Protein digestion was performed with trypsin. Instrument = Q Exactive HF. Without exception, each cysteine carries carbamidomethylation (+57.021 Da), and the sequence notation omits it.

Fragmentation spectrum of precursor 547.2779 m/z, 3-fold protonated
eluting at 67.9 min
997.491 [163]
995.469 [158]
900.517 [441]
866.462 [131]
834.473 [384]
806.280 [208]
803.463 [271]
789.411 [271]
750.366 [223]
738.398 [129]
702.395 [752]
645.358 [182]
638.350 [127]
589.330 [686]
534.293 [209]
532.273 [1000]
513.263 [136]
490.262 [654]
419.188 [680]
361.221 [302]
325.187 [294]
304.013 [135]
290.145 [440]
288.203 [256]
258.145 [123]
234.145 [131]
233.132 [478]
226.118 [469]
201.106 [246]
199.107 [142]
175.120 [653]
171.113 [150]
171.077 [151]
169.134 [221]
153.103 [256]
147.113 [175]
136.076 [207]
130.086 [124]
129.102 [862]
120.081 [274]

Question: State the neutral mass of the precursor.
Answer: By the relation M = (m/z − 1.00728) × 3, M is 1638.812 Da.

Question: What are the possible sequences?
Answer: KEYITDTSGLIEDR
How sure: firm, 99%

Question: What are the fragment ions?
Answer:
ion	m/z
y(4)	532.273
y(3)	419.188
y(1)	175.120
y(2)	290.145
y(7)	789.411
b(6)	750.366
b(4)	534.293
imm. Y	136.076
y(5)	645.358
b(9)	995.469
b(2)	258.145
Likely also present: KVPQVSTPTLVEVSR (3+), giving y(3) 361.221, y(4) 490.262, y(5) 589.330, y(7) 803.463, y(8) 900.517